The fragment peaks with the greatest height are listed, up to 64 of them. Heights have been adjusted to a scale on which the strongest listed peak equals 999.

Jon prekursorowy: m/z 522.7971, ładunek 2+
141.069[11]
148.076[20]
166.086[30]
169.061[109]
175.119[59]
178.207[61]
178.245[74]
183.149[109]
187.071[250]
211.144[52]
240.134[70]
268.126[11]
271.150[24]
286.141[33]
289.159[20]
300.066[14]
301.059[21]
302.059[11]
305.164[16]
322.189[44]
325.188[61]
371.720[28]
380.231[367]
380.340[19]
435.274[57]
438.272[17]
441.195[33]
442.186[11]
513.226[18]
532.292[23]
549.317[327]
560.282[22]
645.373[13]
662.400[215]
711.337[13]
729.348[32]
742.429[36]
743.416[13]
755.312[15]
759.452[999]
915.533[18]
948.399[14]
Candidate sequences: {"EGVPLNLFR": "99%"}
Mods: none
Calculated mass: 1043.5764 Da
Precursor mass error: +3.1 ppm
Matched intensity: 83%
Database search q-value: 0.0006
Source protein: Uncharacterized protein (I4F81_010213, A0ACC3CD10)
Protein positions: 62-70
Residues the ladder does not order: E1-G2
Assigned peaks: 169.06 b2-H2O; 175.12 y1; 183.15 internal-PL-CO; 187.07 b2; 211.14 internal-PL; 268.13 b3-H2O; 286.14 b3; 305.16 y2-NH3; 322.19 y2; 325.19 internal-PLN; 371.72 y6-NH3++; 380.23 y6++; 435.27 y3; 438.27 internal-PLNL; 532.29 y4-NH3; 549.32 y4; 645.37 y5-NH3; 662.40 y5; 742.43 y6-NH3; 759.45 y6

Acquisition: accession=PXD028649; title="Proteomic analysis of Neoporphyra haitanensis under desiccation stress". Organism of origin: Pyropia haitanensis. Sample details: material: thalli; treatment: desiccation to 5% relative water content. Protease used: trypsin. The fragmentation method was HCD, and the measurements were made on Orbitrap Fusion Lumos.